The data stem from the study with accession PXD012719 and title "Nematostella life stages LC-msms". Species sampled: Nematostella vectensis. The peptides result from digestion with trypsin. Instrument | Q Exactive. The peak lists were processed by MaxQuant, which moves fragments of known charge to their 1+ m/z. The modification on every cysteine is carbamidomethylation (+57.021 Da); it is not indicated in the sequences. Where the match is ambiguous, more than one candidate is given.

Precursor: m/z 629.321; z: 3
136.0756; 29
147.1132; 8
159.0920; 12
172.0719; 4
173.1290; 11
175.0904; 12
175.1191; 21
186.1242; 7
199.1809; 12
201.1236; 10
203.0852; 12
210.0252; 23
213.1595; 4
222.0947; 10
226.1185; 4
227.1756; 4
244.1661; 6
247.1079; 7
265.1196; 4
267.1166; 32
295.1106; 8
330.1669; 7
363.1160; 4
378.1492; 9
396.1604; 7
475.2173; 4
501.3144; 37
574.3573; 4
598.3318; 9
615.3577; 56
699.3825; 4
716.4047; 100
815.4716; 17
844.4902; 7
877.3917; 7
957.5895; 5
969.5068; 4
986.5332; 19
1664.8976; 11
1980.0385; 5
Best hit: MYTVEYLGNVTNGGLVR, 0.99
Modifications: none | Formula: C83H132N22O26S | Calculated monoisotopic mass: 1884.9404 Da | Matched intensity: 72% | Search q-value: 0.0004 | Protein: Bleomycin hydrolase (NEMVEDRAFT_v1g86594, A7RM23) | Species: Nematostella vectensis | Order not fixed by the main ion series: M1-Y2, V4-L7, G8-N9, G13-V16
Matched peaks: y1 175.1191, y5 501.3144, y6 615.3577, y7 716.4047, y8 815.4716, y10 986.5332, b2 295.1106, b3 396.1604, y6-17 598.3318, y7-17 699.3825, y10-17 969.5068, b3-18 378.1492, a2 267.1166, int(GN) 172.0719, int(TV-28) 173.1290, int(TV) 201.1236, int(LV) 213.1595, int(YT-18) 247.1079, int(YT) 265.1196, int(TVE) 330.1669, imm Y 136.0756